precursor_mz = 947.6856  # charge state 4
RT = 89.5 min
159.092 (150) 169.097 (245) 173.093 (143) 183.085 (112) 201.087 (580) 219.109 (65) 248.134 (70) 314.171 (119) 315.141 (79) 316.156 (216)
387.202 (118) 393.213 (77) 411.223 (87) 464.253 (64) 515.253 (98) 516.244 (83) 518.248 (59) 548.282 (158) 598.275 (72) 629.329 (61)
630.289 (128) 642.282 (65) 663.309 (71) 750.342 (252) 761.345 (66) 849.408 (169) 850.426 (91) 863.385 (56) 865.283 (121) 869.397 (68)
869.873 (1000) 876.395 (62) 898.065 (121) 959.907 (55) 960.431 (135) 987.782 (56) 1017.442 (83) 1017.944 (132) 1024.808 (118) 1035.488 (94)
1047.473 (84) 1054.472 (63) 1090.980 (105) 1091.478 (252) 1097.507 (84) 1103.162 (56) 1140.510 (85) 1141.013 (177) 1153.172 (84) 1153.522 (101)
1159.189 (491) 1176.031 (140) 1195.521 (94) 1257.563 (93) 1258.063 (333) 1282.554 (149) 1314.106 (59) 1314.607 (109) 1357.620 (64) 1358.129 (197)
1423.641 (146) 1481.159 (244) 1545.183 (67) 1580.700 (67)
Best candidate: EALPAFAQDMSLYAVFDGHASNAVSC(cam)WVSDHYTK
Certainty: 99%
Modifications: carbamidomethylation on C26
Chemical formula: C169H243N43O53S2
Calculated mass: 3786.7083 Da
Protein match: protein-serine/threonine phosphatase (TGME49_232340, S8F5Y7)
Organism: Toxoplasma gondii
Order not fixed by the main ion series: E1-A2, A5-F6, A7-M10, D17-V24, H31-K34
Labelled peaks: 201.09 b2, 1091.48 y19++ iso1, 750.34 y6, 1358.13 y24++ iso1, 1141.01 y20++ iso1, 849.41 y7, 548.28 y4, 159.09 W immonium, 1282.55 y10, 173.09 a2, 1176.03 y21++, 1017.94 y18++ iso1, 630.29 int(PAFAQD), 314.17 b3, 387.20 int(PAFA), 1314.61 y23++ iso1, 1090.98 y19++, 1035.49 y8, 1195.52 y9, 1257.56 y22++, 411.22 b4, 1140.51 y20++, 1017.44 y18++, 393.21 b4-H2O, 663.31 y5, 869.40 y31++++, 1357.62 y24++, 464.25 b5-H2O, 629.33 b6, 1314.11 y23++, 518.25 y8++

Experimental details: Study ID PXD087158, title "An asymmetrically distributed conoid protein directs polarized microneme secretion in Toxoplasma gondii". Taxon: Toxoplasma gondii ME49. Sample details: extract: streptavidin enrichment of biotinylated proteins, in-gel tryptic digest. Protease for the digest: trypsin.